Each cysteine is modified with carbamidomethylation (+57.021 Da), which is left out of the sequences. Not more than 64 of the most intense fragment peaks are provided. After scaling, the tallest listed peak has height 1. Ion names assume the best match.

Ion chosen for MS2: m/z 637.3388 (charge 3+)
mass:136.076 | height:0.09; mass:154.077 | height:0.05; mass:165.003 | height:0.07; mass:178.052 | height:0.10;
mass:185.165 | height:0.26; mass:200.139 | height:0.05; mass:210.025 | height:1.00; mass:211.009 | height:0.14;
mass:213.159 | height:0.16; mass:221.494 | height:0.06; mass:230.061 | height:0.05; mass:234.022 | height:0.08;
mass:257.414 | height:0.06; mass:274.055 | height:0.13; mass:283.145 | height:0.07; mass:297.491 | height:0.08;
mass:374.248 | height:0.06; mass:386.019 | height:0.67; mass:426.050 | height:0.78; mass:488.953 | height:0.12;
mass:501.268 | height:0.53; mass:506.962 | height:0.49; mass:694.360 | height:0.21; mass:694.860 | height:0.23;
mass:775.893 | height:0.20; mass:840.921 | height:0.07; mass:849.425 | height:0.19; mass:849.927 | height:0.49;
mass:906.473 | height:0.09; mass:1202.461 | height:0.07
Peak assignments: y8(2+) 501.268, a2 185.165, y12(2+) iso1 694.860, y12(2+) 694.360, y13(2+) 775.893, y14(2+) 849.425, b2 213.159, immonium Y 136.076, y14-17(2+) 840.921, y3 374.248
ID: VLFYLSADPQRMDKAR, probability 90%
Modified residues: none
Chemical formula: C85H136N24O24S
Calculated monoisotopic mass: 1908.9880 Da
Precursor mass error: +3.4 ppm
Explained intensity: 30%
Order taken from the database: V1-L2, L5-D8, P9-D13, K14-R16

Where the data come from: The study covers Leishmania tarentolae and Trypanosoma cruzi cruzi. Proteolysis was carried out with trypsin. Instrument of acquisition: Q Exactive.